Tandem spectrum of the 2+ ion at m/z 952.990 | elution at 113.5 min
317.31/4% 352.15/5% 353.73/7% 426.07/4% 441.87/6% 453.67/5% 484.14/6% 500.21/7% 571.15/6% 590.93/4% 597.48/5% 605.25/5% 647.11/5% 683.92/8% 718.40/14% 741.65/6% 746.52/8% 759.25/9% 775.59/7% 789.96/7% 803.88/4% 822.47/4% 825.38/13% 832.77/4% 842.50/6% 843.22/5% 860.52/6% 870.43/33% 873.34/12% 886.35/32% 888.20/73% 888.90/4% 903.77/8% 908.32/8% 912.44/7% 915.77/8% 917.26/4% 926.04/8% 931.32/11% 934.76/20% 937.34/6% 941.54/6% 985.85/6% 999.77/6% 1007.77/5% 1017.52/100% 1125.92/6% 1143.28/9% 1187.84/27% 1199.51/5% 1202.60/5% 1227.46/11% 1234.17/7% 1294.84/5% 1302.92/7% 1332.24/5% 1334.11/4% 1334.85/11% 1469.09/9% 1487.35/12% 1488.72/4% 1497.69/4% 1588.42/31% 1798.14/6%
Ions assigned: y3 +GKL = 317.31, y10 = 1017.52, y12 +GL = 1187.84, y13 +F = 1334.85, y16²⁺ +GEE = 825.38, b6 = 571.15, b7 +F = 718.40, b9 +GL = 888.20, b16 = 1588.42, b9-H2O = 870.43, a9 = 860.52, y17-H2O²⁺ or y17-NH3²⁺ = 873.34
Putative peptide: AALGEEFGLPMGTNVTGKL
P(correct): 0.99
Formula: C84H137N21O27S
Monoisotopic mass: 1903.9713 Da
Explained intensity: 47%
Source protein: Ferredoxin (CPZ25_017175, A0A4V1GME3)
Location: 238-256
Species: Eubacterium maltosivorans
Neutral mass: 1903.965 Da

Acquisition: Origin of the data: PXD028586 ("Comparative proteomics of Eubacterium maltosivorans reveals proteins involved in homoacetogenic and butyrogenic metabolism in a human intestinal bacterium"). Sample origin: Eubacterium maltosivorans. Recorded for this sample: material: cells; time: late exponential phase. The proteins were cleaved with trypsin. MS instrument: LTQ Orbitrap | fragmentation: CID. Expect fragment mass errors of up to 0.5 m/z.